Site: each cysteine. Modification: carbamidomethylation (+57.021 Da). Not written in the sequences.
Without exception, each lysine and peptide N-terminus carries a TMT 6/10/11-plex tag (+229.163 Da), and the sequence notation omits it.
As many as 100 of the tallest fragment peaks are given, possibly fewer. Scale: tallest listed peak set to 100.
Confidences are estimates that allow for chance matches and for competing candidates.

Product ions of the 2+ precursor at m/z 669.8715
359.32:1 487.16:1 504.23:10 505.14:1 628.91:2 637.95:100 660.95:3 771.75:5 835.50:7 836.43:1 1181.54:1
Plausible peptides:
1. EM[+15.9949]TLDQK | probable
Calculated monoisotopic mass: 1337.7266 Da
Precursor mass error: +1.3 ppm
Protein match: Microtubule-associated protein 1A (Map1a, Q9QYR6)
Position in protein: 1573-1579
Organism: Mus musculus
Order not shown by the fragments: E1-D5, Q6-K7
Peak annotations: 504.23 y2, 505.14 y2 M+1, 660.95 parent-H2O^2, 835.50 b5, 836.43 b5 M+1

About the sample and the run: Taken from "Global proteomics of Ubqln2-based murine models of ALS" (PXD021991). Species in the dataset: Homo sapiens and Mus musculus. Experimental condition: material: hippocampus; tmt channels: Ubqln2 knockout and wild type littermates mixed; method: TMT10-plex SPS-MS3, Orbitrap Fusion; fraction: 2. The protease used was trypsin. Fragmentation technique: CID. MS2 resolution: low (0.5 m/z tolerance).